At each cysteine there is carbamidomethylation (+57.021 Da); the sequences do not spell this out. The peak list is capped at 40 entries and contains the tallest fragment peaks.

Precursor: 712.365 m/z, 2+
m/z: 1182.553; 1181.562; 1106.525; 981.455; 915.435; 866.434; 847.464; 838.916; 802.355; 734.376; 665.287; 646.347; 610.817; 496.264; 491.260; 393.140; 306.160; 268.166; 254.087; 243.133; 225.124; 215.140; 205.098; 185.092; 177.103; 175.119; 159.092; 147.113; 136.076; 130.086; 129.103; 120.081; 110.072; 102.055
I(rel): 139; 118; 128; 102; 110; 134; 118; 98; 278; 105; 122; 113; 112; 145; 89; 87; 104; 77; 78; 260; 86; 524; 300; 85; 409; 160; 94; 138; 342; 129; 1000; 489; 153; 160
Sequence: GFLDGSLDKNTTR
Confidence: confident
Modifications: none
Share of listed intensity explained: 30%
Cleavages seen: 7 of 12
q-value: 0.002
From protein: Cytochrome P450 20A1 (Cyp20a1, Q8BKE6)
Taxon: Mus musculus
Precursor neutral mass: 1422.715 Da
Order not shown by the fragments: G1-F2, G5-S6, D8-K9, N10-T12
Annotated peaks:
120.08	Imm-F
177.10	a2
205.10	b2
175.12	y1
496.26	y9++
1106.53	y10
847.46	y7
734.38	y6
491.26	y4

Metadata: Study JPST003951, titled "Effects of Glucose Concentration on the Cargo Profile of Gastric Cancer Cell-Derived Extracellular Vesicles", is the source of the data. The origin of the sample is Mus musculus. Recorded for this sample: strain: GAN-KP gastric cancer cells; material: extracellular vesicles from conditioned medium. enzyme=trypsin. Measured on Q Exactive.